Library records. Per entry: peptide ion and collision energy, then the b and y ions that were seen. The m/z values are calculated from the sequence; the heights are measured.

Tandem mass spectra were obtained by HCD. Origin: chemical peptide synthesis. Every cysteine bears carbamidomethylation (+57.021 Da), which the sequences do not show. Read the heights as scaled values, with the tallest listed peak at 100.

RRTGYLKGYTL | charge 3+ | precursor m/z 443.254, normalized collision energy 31
132.102 : 100 <y1>;
233.150 : 57 <y2>;
438.264 : 78 <b7++>;
466.775 : 61 <b8++>;
548.307 : 46 <b9++>;
598.830 : 29 <b10++>;
747.426 : 33 <b6>

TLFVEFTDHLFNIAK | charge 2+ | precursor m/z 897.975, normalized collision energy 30
147.113 : 25 <y1>;
215.139 : 100 <b2>;
218.150 : 44 <y2>;
331.234 : 11 <y3>;
362.207 : 91 <b3>;
445.277 : 18 <y4>;
461.276 : 16 <b4>;
529.785 : 1 <y9++>;
590.318 : 9 <b5>;
592.345 : 23 <y5>;
603.319 : 12 <y10++>;
667.841 : 16 <y11++>;
675.840 : 1 <b11++>;
705.429 : 13 <y6>;
717.375 : 24 <y12++>;
732.862 : 4 <b12++>;
790.909 : 55 <y13++>;
838.435 : 2 <b7>;
842.488 : 26 <y7>;
847.451 : 5 <y14++>;
953.461 : 3 <b8>;
957.515 : 18 <y8>;
1058.563 : 38 <y9>;
1090.520 : 9 <b9>;
1203.604 : 9 <b10>;
1205.631 : 42 <y10>;
1334.674 : 47 <y11>;
1350.673 : 7 <b11>;
1433.742 : 24 <y12>;
1464.716 : 12 <b12>;
1577.800 : 6 <b13>;
1580.811 : 11 <y13>;
1648.837 : 5 <b14>

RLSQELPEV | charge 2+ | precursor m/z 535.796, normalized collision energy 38
118.086 : 7 <y1>;
243.145 : 1 <b4++>;
247.129 : 3 <y2>;
270.192 : 2 <b2>;
307.666 : 1 <b5++>;
344.182 : 25 <y3>;
357.224 : 3 <b3>;
485.283 : 12 <b4>;
614.326 : 100 <b5>;
727.410 : 41 <b6>;
824.462 : 1 <b7>;
953.505 : 7 <b8>

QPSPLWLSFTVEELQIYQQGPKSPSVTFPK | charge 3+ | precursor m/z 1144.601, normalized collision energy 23
147.113 : 4 <y1>;
226.119 : 13 <b2>;
244.166 : 31 <y2>;
391.234 : 6 <y3>;
492.282 : 6 <y4>;
775.435 : 8 <y7>;
782.412 : 8 <y14++>;
902.983 : 9 <y16++>;
959.525 : 5 <y17++>;
1024.047 : 9 <y18++>;
1087.615 : 7 <y10>;
1088.568 : 31 <y19++>;
1138.102 : 21 <y20++>;
1188.626 : 29 <y21++>;
1262.160 : 27 <y22++>;
1305.676 : 100 <y23++>;
1362.218 : 91 <y24++>;
1421.227 : 6 <b25++>;
1455.258 : 39 <y25++>;
1560.326 : 16 <y27++>;
1563.817 : 9 <y14>;
1603.842 : 7 <y28++>

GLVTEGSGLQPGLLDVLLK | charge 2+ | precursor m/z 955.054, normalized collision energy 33
147.113 : 5 <y1>;
171.113 : 10 <b2>;
260.197 : 8 <y2>;
270.181 : 11 <b3>;
371.229 : 9 <b4>;
373.281 : 8 <y3>;
472.349 : 10 <y4>;
500.271 : 3 <b5>;
557.293 : 1 <b6>;
587.376 : 10 <y5>;
644.325 : 4 <b7>;
700.460 : 9 <y6>;
701.346 : 3 <b8>;
813.544 : 1 <y7>;
814.430 : 5 <b9>;
870.566 : 6 <y8>;
942.489 : 4 <b10>;
967.619 : 100 <y9>;
1095.677 : 10 <y10>;
1208.761 : 6 <y11>;
1265.783 : 14 <y12>;
1352.815 : 8 <y13>;
1409.836 : 18 <y14>;
1538.879 : 4 <y15>;
1639.927 : 4 <y16>

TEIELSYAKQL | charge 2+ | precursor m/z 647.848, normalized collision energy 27
132.102 : 7 <y1>;
231.098 : 100 <b2>;
260.160 : 15 <y2>;
344.182 : 25 <b3>;
388.255 : 19 <y3>;
411.740 : 1 <y7++>;
459.293 : 16 <y4>;
473.224 : 32 <b4>;
476.261 : 1 <y8++>;
518.271 : 1 <b9++>;
532.803 : 11 <y9++>;
582.301 : 8 <b10++>;
586.308 : 9 <b5>;
597.324 : 1 <y10++>;
622.356 : 19 <y5>;
673.340 : 6 <b6>;
709.388 : 47 <y6>;
822.472 : 38 <y7>;
836.404 : 3 <b7>;
907.441 : 7 <b8>;
951.515 : 38 <y8>;
1035.536 : 5 <b9>;
1064.599 : 37 <y9>;
1163.594 : 8 <b10>;
1193.641 : 1 <y10>

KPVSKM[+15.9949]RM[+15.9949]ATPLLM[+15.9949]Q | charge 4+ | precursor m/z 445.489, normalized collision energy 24
147.076 : 83 <y1>;
226.155 : 1 <b2>;
270.679 : 1 <b5++>;
294.112 : 18 <y2>;
325.223 : 1 <b3>;
354.525 : 1 <b9+++>;
388.207 : 17 <b10+++>;
407.196 : 3 <y3>;
412.255 : 1 <b4>;
420.558 : 22 <b11+++>;
422.247 : 1 <b7++>;
458.253 : 61 <b12+++>;
495.765 : 1 <b8++>;
495.948 : 48 <b13+++>;
520.280 : 1 <y4>;
531.283 : 2 <b9++>;
540.350 : 1 <b5>;
544.959 : 17 <b14+++>;
581.807 : 10 <b10++>;
617.333 : 6 <y5>;
630.334 : 2 <b11++>;
686.876 : 100 <b12++>;
687.386 : 71 <b6>;
743.418 : 58 <b13++>

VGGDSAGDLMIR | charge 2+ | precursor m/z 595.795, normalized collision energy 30
157.097 : 29 <b2>;
175.119 : 12 <y1>;
214.119 : 13 <b3>;
288.203 : 9 <y2>;
329.146 : 21 <b4>;
416.178 : 4 <b5>;
419.243 : 12 <y3>;
431.726 : 3 <y8++>;
487.215 : 4 <b6>;
532.328 : 29 <y4>;
546.261 : 3 <y11++>;
647.354 : 13 <y5>;
659.263 : 2 <b8>;
704.376 : 100 <y6>;
772.347 : 1 <b9>;
775.413 : 55 <y7>;
862.445 : 53 <y8>;
977.472 : 15 <y9>;
1016.472 : 3 <b11>;
1034.494 : 36 <y10>;
1091.515 : 78 <y11>

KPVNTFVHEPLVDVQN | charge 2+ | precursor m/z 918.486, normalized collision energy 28
133.061 : 3 <y1>;
226.155 : 3 <b2>;
261.119 : 27 <y2>;
325.223 : 7 <b3>;
475.215 : 8 <y4>;
526.780 : 7 <b9++>;
574.283 : 8 <y5>;
575.299 : 9 <y10++>;
575.306 : 9 <b10++>;
631.848 : 24 <b11++>;
681.382 : 30 <b12++>;
687.367 : 7 <y6>;
738.896 : 100 <b13++>;
784.420 : 24 <y7>;
786.451 : 17 <b7>;
788.430 : 65 <b14++>;
852.459 : 68 <b15++>;
854.439 : 5 <y15++>;
923.510 : 15 <b8>;
1050.521 : 6 <y9>;
1052.552 : 48 <b9>;
1149.590 : 4 <y10>;
1361.758 : 18 <b12>;
1476.785 : 14 <b13>;
1575.853 : 14 <b14>

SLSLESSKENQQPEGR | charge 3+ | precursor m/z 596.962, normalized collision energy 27
175.119 : 2 <y1>;
201.123 : 35 <b2>;
229.622 : 4 <y4++>;
232.140 : 5 <y2>;
288.155 : 13 <b3>;
361.183 : 2 <y3>;
401.239 : 1 <b4>;
458.236 : 32 <y4>;
530.282 : 3 <b5>;
543.270 : 4 <y9++>;
586.294 : 6 <y5>;
586.786 : 7 <y10++>;
630.302 : 31 <y11++>;
694.824 : 45 <y12++>;
751.366 : 21 <y13++>;
794.882 : 100 <y14++>;
828.396 : 4 <y7>;
851.424 : 2 <y15++>;
957.438 : 3 <y8>

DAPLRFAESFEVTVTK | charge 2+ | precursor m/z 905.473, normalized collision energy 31
147.113 : 31 <y1>;
248.160 : 100 <y2>;
347.229 : 30 <y3>;
448.277 : 43 <y4>;
494.248 : 6 <b9++>;
547.345 : 27 <y5>;
632.304 : 38 <b11++>;
681.838 : 9 <b12++>;
732.362 : 30 <b13++>;
771.415 : 11 <b7>;
812.441 : 7 <y14++>;
832.420 : 7 <b15++>;
847.959 : 99 <y15++>;
900.457 : 30 <b8>;
987.489 : 11 <b9>;
1134.558 : 25 <b10>;
1263.600 : 67 <b11>;
1362.669 : 26 <b12>;
1562.785 : 11 <b14>

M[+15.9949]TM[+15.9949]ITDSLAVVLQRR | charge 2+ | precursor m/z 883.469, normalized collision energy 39
175.119 : 66 <y1>;
249.090 : 20 <b2>;
421.272 : 6 <y7++>;
477.814 : 9 <y8++>;
521.330 : 100 <y9++>;
578.844 : 11 <y10++>;
671.431 : 6 <y5>;
685.909 : 7 <y12++>;
1041.653 : 7 <y9>;
1257.727 : 7 <y11>

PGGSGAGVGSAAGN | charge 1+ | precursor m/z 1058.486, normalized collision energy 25
212.103 : 2 <b3>;
261.119 : 1 <y3>;
299.135 : 7 <b4>;
332.156 : 2 <y4>;
356.156 : 4 <b5>;
419.188 : 2 <y5>;
427.194 : 17 <b6>;
476.210 : 12 <y6>;
484.215 : 12 <b7>;
575.278 : 12 <y7>;
583.283 : 100 <b8>;
632.300 : 47 <y8>;
640.305 : 18 <b9>;
703.337 : 10 <y9>;
727.337 : 28 <b10>;
760.358 : 15 <y10>;
798.374 : 47 <b11>;
847.390 : 6 <y11>;
869.411 : 68 <b12>;
904.412 : 17 <y12>;
926.433 : 30 <b13>;
961.433 : 9 <y13>

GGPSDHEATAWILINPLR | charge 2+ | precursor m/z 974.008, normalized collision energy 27
175.119 : 17 <y1>;
385.256 : 27 <y3>;
499.299 : 86 <y4>;
551.221 : 28 <b6>;
612.383 : 29 <y5>;
680.263 : 73 <b7>;
725.467 : 90 <y6>;
751.301 : 59 <b8>;
767.430 : 100 <y13++>;
838.551 : 24 <y7>;
852.348 : 27 <b9>;
916.986 : 99 <y16++>;
923.385 : 36 <b10>;
945.497 : 20 <y17++>;
1024.630 : 59 <y8>;
1196.715 : 34 <y10>;
1222.549 : 24 <b12>;
1267.752 : 90 <y11>;
1396.795 : 33 <y12>;
1448.717 : 32 <b14>